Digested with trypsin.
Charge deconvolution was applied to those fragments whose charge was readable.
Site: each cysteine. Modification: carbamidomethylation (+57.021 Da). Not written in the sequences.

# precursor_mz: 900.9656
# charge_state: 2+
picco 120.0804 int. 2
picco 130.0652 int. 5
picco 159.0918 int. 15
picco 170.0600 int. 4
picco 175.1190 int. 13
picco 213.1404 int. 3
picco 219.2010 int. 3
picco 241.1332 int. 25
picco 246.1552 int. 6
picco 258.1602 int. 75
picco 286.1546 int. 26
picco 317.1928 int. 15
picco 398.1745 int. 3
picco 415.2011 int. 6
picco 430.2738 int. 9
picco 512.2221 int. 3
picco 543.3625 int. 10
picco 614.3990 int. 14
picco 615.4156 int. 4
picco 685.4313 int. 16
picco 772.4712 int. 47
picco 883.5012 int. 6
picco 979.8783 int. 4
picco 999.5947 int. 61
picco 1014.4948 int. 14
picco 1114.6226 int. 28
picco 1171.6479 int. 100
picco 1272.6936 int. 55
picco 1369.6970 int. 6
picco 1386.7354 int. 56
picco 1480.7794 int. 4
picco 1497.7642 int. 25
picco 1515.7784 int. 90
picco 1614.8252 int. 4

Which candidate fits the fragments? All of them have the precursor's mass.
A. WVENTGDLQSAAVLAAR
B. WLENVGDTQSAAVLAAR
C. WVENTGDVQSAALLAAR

Answer: C

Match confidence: confident, 99%
Peak identities: [(175.1190, "y1"), (246.1552, "y2"), (317.1928, "y3"), (430.2738, "y4"), (543.3625, "y5"), (614.3990, "y6"), (685.4313, "y7"), (772.4712, "y8"), (999.5947, "y10"), (1114.6226, "y11"), (1171.6479, "y12"), (1272.6936, "y13"), (1386.7354, "y14"), (1515.7784, "y15"), (1614.8252, "y16"), (286.1546, "b2"), (415.2011, "b3"), (883.5012, "y9-NH3"), (1369.6970, "y14-NH3"), (1497.7642, "y15-H2O"), (512.2221, "b4-NH3"), (258.1602, "a2"), (159.0918, "imm(W)")]